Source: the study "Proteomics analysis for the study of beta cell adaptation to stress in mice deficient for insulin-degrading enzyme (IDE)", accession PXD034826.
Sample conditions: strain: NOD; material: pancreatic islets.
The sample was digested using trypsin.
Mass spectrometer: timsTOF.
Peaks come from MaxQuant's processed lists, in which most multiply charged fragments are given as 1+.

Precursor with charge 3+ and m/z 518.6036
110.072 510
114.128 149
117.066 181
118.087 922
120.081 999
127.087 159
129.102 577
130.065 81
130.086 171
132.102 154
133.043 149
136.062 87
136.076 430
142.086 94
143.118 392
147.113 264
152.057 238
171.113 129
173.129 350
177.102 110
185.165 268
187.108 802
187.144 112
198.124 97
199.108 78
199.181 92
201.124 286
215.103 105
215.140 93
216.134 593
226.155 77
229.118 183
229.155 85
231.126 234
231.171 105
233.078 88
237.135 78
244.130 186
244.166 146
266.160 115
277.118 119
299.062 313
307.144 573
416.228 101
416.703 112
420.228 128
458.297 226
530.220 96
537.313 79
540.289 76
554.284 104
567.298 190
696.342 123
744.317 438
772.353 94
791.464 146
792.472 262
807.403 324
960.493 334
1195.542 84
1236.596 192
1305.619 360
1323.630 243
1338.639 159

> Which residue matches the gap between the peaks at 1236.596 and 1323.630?
A gap of 87.034 fits serine (S), residue mass 87.032.

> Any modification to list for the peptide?
No modifications to list.

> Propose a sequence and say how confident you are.
* KHVELSHEFESLV | 0.99

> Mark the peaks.
* 110.072 = imm(H)
* 118.087 = y(1)
* 120.081 = imm(F)
* 231.171 = y(2)
* 266.160 = b(2)
* 416.228 = b(7)^2
* 554.284 = b(9)^2
* 960.493 = b(8)
* 1236.596 = b(10)
* 1305.619 = b(11)-H2O
* 1323.630 = b(11)

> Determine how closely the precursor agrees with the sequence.
Computed m/z 518.6035, giving +0.3 ppm error.

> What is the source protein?
Aromatic-L-amino-acid decarboxylase (Ddc, O88533), residues 380 to 392.

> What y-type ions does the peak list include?
y1 and y2.

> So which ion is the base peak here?
The m/z 120.081 peak is imm(F), meaning the immonium ion of phenylalanine.